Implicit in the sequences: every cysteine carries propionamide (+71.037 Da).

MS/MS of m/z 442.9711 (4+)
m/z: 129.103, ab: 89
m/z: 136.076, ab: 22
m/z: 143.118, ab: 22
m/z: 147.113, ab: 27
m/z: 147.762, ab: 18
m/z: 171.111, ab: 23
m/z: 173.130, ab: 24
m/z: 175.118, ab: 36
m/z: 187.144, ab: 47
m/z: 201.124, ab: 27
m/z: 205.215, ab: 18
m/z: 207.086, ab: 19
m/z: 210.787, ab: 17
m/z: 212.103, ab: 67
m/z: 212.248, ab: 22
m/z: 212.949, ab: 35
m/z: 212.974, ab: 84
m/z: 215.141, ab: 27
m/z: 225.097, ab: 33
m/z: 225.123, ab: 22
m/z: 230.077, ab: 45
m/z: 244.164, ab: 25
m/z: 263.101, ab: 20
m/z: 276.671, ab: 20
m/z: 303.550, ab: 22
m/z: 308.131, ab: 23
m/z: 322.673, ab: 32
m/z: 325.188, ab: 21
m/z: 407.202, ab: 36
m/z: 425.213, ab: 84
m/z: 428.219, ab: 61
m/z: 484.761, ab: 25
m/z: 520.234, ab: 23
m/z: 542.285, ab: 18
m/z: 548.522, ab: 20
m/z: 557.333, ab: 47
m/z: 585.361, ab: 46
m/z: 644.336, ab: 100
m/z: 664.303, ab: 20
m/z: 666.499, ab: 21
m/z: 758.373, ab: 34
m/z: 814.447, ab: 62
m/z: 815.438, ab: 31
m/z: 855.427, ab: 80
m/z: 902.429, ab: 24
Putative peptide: HSTVFDNLPNPEDRK [almost certain]
PTMs: none | Elemental formula: C76H117N23O26 | Calculated monoisotopic mass: 1767.8540 Da | Precursor error: +0.7 ppm | Intensity explained: 41% | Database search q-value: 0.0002 | Species: Bos taurus | Order not fixed by the main ion series: H1-S2, T3-V4, F5-N7, P11-R14
Peak annotations:
m/z: 129.103, ab: 89, id: y1-H2O
m/z: 136.076, ab: 22, id: n/a
m/z: 143.118, ab: 22, id: n/a
m/z: 147.113, ab: 27, id: y1
m/z: 147.762, ab: 18, id: n/a
m/z: 171.111, ab: 23, id: n/a
m/z: 173.130, ab: 24, id: n/a
m/z: 175.118, ab: 36, id: n/a
m/z: 187.144, ab: 47, id: n/a
m/z: 201.124, ab: 27, id: n/a
m/z: 205.215, ab: 18, id: n/a
m/z: 207.086, ab: 19, id: b2-H2O
m/z: 210.787, ab: 17, id: n/a
m/z: 212.103, ab: 67, id: n/a
m/z: 212.248, ab: 22, id: n/a
m/z: 212.949, ab: 35, id: n/a
m/z: 212.974, ab: 84, id: n/a
m/z: 215.141, ab: 27, id: n/a
m/z: 225.097, ab: 33, id: b2
m/z: 225.123, ab: 22, id: n/a
m/z: 230.077, ab: 45, id: n/a
m/z: 244.164, ab: 25, id: n/a
m/z: 263.101, ab: 20, id: n/a
m/z: 276.671, ab: 20, id: n/a
m/z: 303.550, ab: 22, id: n/a
m/z: 308.131, ab: 23, id: b3-H2O
m/z: 322.673, ab: 32, id: y5++
m/z: 325.188, ab: 21, id: int. NLP
m/z: 407.202, ab: 36, id: b4-H2O
m/z: 425.213, ab: 84, id: b4
m/z: 428.219, ab: 61, id: y7++
m/z: 484.761, ab: 25, id: y8++
m/z: 520.234, ab: 23, id: n/a
m/z: 542.285, ab: 18, id: n/a
m/z: 548.522, ab: 20, id: n/a
m/z: 557.333, ab: 47, id: n/a
m/z: 585.361, ab: 46, id: n/a
m/z: 644.336, ab: 100, id: y5
m/z: 664.303, ab: 20, id: n/a
m/z: 666.499, ab: 21, id: n/a
m/z: 758.373, ab: 34, id: y6
m/z: 814.447, ab: 62, id: n/a
m/z: 815.438, ab: 31, id: n/a
m/z: 855.427, ab: 80, id: y7
m/z: 902.429, ab: 24, id: n/a

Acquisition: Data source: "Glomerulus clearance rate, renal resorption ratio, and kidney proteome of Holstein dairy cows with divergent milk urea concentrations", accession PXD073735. The origin of the sample is Bos taurus. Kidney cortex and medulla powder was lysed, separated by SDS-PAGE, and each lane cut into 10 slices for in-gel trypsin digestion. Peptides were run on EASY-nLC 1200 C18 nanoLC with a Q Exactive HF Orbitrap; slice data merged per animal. Sample details: strain: German Holstein; material: kidney cortex and medulla; medium: total mixed ration, 15% crude protein. Proteolysis was carried out with trypsin. Measurements were performed with Q Exactive HF as the instrument.